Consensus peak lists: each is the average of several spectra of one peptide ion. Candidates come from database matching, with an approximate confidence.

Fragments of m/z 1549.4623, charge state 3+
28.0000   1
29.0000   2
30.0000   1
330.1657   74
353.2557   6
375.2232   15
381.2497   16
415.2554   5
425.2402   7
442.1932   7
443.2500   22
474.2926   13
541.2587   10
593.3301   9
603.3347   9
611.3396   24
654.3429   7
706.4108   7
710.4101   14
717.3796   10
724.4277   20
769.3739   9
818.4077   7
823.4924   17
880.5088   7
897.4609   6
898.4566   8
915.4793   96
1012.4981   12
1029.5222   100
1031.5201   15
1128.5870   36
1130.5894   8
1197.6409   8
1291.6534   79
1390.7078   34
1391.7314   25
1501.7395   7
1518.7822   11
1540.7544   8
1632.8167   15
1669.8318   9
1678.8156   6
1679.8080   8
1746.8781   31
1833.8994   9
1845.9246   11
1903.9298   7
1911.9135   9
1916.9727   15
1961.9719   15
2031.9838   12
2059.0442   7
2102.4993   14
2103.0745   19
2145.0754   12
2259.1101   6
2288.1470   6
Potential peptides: {"SLELPAIVGTGSVTSQVKN(deam)DDYLILDAVNNQVYVNPTNEVIDK": 0.99}
Modifications: deamidation on N19
Formula: C204H329N51O72
Bonds covered: 22 of 42
Protein match: Phosphoenolpyruvate-protein phosphotransferase (ptsI, P08839)
Protein positions: 196-238
Stretches of unproven order: S1-E3, P5-A6, T10-I24, P36-T37, I41-K43
Labelled peaks: y9+ 1029.52, y8+ 915.48, y11+ 1291.65, b3+ 330.17, y10+ 1128.59, y12+ 1390.71, y15+ 1746.88, y12+ iso1 1391.73, b6+ 611.34, b4+ 443.25, b7+ 724.43, b8+ 823.49, int. PAIV 381.25, y14+ 1632.82, y17+ 1916.97, y36++ 1961.97, y3+ 375.22, y4+ 474.29, y9-NH3+ 1012.50, y19+ 2145.08, y18+ 2031.98, y16+ 1845.92, y13+ 1518.78, y6+ 717.38, int. PTNEV 541.26, b32-NH3++ 1669.83, b6-H2O+ 593.33, y5+ 603.33, y8-NH3+ 898.46, b7-H2O+ 706.41, y13-NH3+ 1501.74, y35-NH3++ 1903.93, int. PTNE 442.19, b4-H2O+ 425.24, b9+ 880.51, int. PTNEVI 654.34, y8-H2O+ 897.46, b22-NH3+ 2259.11, a4+ 415.26

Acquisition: Species sampled: Escherichia coli. Fragmentation technique: HCD.